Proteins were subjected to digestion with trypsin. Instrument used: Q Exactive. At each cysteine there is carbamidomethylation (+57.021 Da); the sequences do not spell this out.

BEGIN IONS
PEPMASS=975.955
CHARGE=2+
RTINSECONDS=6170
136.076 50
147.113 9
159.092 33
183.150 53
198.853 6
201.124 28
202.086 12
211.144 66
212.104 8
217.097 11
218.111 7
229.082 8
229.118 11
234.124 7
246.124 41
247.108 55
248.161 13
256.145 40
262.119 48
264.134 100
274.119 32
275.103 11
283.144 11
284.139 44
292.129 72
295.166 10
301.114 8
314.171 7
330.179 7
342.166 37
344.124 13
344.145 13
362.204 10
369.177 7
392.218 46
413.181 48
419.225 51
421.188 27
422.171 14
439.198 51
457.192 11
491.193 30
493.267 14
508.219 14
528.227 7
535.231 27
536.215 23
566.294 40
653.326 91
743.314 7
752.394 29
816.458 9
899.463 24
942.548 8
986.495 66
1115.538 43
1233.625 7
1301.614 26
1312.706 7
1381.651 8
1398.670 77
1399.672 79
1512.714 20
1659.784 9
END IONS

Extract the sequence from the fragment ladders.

For the precursor at m/z 975.955 in charge state 2+, the neutral mass is 1949.895 Da.

Starting from water plus a proton (19.018), the y series reads from the C-terminus:
y1 147.113: +128.095 = K
y2 248.161: +101.048 = T
y3 362.204: +114.043 = N
y4 419.225: +57.021 = G
y5 566.294: +147.069 = F
y6 653.326: +87.032 = S
y7 752.394: +99.068 = V
y8 899.463: +147.069 = F
y9 986.495: +87.032 = S
y10 1115.538: +129.043 = E
y11 1301.614: +186.076 = W
y12 1398.670: +97.056 = P
y13 1512.714: +114.044 = N
y14 1659.784: +147.070 = F
MH+ minus the last y ion: 291.12 = a gap (could be Q + Y, in either order)

b ions, from the N-terminus, starting at a proton (1.007):
b2 292.129: +291.122 = a gap (could be Q + Y, in either order)
b3 439.198: +147.069 = F

Reading, N- to C-terminus: (291.122 Da)FNPWESFVSFGNTK (unresolved stretches are given as masses).

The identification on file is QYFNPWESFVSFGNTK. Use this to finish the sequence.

291.122 = QY (calculated 291.122)
The whole peptide comes to 1949.895 Da, against 1949.895 measured.

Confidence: 0.99
Assigned peaks: 136.076: immonium Y | 147.113: y1 | 159.092: immonium W | 212.104: internal NP | 234.124: internal FN-CO | 248.161: y2 | 256.145: internal PW-CO | 262.119: internal FN | 264.134: a2 | 274.119: b2-H2O | 275.103: b2-NH3 | 284.139: internal PW | 292.129: b2 | 362.204: y3 | 413.181: internal PWE | 419.225: y4 | 421.188: b3-H2O | 422.171: b3-NH3 | 439.198: b3 | 535.231: b4-H2O | 536.215: b4-NH3 | 566.294: y5 | 653.326: y6 | 752.394: y7 | 899.463: y8 | 986.495: y9 | 1115.538: y10 | 1301.614: y11 | 1381.651: y12-NH3 | 1398.670: y12 | 1399.672: y12 isotope | 1512.714: y13 | 1659.784: y14